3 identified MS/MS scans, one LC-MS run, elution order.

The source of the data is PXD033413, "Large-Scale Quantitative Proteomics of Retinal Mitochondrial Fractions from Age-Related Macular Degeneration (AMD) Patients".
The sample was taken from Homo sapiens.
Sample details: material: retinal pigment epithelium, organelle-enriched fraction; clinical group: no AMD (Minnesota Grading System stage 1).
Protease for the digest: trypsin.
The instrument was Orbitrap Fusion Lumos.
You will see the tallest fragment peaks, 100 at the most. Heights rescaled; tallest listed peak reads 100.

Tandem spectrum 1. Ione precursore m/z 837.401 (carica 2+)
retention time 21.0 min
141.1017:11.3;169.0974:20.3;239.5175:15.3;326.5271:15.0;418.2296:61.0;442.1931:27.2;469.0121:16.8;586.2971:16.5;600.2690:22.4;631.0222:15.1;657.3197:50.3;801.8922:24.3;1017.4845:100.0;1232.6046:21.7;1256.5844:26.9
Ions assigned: 418.2296 is y4; 1017.4845 is y11; 1232.6046 is y13; 169.0974 is b2; 442.1931 is b5; 657.3197 is b7; 1256.5844 is b14; 141.1017 is a2
Match: APASDSKPGSSEAAPSSK [90%]
Measured neutral mass: 1672.787 Da

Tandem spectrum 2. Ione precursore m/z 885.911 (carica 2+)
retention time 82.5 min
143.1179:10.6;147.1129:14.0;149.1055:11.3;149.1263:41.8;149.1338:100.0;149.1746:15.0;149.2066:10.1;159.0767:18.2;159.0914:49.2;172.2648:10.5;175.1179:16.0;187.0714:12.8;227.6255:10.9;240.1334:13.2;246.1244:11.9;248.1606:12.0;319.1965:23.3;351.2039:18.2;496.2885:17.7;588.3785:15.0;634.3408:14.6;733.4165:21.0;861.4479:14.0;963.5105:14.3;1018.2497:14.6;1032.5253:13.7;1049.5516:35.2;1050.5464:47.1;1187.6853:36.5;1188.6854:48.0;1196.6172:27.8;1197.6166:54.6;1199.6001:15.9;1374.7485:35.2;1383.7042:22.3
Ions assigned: 147.1129 is y1; 248.1606 is y2; 319.1965 is y3; 634.3408 is y6; 733.4165 is y7; 963.5105 is y9; 1050.5464 is y10; 1197.6166 is y11; 1383.7042 is y12; 187.0714 is b2; 1032.5253 is y10-H2O; 159.0767 is a2; 159.0914 is imm W
Match: GENSWFSTQ(+0.98)VDTVATK [95%]
Measured neutral mass: 1769.807 Da

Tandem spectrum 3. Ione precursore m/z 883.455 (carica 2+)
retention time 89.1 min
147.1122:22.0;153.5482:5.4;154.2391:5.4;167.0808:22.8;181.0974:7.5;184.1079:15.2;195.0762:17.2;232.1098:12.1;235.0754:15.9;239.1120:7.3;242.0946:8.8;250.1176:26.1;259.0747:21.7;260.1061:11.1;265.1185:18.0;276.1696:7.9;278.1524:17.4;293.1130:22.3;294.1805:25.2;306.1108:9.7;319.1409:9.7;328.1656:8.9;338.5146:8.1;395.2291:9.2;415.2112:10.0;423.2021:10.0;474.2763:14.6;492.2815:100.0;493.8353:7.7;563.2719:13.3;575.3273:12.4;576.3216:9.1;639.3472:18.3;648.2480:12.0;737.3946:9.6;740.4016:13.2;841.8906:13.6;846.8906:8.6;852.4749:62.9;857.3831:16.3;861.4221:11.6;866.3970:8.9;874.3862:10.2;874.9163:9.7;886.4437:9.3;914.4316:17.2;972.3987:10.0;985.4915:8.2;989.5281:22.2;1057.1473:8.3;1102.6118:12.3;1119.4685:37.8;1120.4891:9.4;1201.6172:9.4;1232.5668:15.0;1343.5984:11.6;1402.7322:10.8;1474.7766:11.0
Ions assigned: 147.1122 is y1; 278.1524 is y2; 415.2112 is y3; 852.4749 is y7; 989.5281 is y8; 1102.6118 is y9; 737.3946 is y14 2+; 293.1130 is b2; 914.4316 is b9; 265.1185 is a2; 886.4437 is a9; 575.3273 is internal-PLNLH
Match: YEAGGSVIHPLNLHMK [90%]
Measured neutral mass: 1764.895 Da